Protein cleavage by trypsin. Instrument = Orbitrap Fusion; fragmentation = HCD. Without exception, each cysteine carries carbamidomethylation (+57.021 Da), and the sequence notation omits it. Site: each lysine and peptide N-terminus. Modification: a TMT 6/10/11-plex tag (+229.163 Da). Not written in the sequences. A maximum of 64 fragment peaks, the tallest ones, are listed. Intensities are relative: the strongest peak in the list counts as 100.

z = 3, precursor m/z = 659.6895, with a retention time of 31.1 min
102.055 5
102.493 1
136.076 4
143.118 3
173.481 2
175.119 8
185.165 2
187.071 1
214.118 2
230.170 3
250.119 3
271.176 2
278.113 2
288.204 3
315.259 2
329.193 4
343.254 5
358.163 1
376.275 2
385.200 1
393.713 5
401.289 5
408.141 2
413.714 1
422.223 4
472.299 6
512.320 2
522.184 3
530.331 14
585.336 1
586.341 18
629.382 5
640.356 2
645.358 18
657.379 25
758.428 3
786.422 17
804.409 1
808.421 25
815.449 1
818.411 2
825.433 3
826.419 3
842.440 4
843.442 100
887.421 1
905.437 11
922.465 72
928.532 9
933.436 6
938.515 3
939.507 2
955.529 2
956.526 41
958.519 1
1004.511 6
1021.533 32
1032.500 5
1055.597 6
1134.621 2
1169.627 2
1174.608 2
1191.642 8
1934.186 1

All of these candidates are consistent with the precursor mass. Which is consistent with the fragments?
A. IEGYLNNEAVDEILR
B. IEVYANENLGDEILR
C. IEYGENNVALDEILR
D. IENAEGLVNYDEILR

Which one? D, IENAEGLVNYDEILR. b and y ions matched: 8 for A, 8 for B, 9 for C and 18 for D.

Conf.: secure, 99%
Peak assignments: 843.442 [b6], 922.465 [y7], 956.526 [b7], 1021.533 [y8], 657.379 [b4], 808.421 [y6], 586.341 [b3], 645.358 [y5], 786.422 [b5], 530.331 [y4], 905.437 [y7-17], 928.532 [a7], 1191.642 [y10], 175.119 [y1], 472.299 [b2], 1004.511 [y8-17], 1055.597 [b8], 102.055 [imm(E)], 401.289 [y3], 629.382 [a4], 343.254 [b1], 136.076 [imm(Y)], 288.204 [y2], 758.428 [a5], 826.419 [b6-17], 825.433 [b6-18], 938.515 [b7-18], 250.119 [int. NY-28], 230.170 [whole tag], 522.184 [int. NYDE], 1174.608 [y10-17], 214.118 [int. VN], 1134.621 [y9], 939.507 [b7-17], 512.320 [y4-18], 278.113 [int. NY], 271.176 [y2-17], 315.259 [a1], 408.141 [int. YDE], 640.356 [b4-17], 815.449 [a6], 358.163 [int. DEI], 187.071 [int. EG]